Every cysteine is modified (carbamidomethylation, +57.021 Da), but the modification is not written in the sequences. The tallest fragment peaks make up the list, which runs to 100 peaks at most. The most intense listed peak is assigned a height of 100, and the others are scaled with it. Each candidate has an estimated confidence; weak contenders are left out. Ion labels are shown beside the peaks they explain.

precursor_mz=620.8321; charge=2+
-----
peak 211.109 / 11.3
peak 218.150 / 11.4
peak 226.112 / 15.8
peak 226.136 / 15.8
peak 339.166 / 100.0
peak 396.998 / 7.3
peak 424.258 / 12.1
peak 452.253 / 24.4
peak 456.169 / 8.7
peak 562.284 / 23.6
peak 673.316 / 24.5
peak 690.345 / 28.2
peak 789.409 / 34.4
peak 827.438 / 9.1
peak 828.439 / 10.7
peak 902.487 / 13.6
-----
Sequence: unassigned

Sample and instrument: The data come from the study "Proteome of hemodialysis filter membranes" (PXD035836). Sample origin: Homo sapiens. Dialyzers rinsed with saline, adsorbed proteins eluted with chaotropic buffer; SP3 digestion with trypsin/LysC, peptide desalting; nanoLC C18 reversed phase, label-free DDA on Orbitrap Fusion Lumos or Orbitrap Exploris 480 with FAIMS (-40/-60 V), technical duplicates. Sample details: material: hemodialysis membrane eluate; clinical group: end stage renal disease; treatment: hemodialysis; extract: chaotropic buffer elution; time: day 5; method: Orbitrap Exploris 480 with FAIMS. The peptides come from proteins digested with trypsin. Fragmentation method: HCD.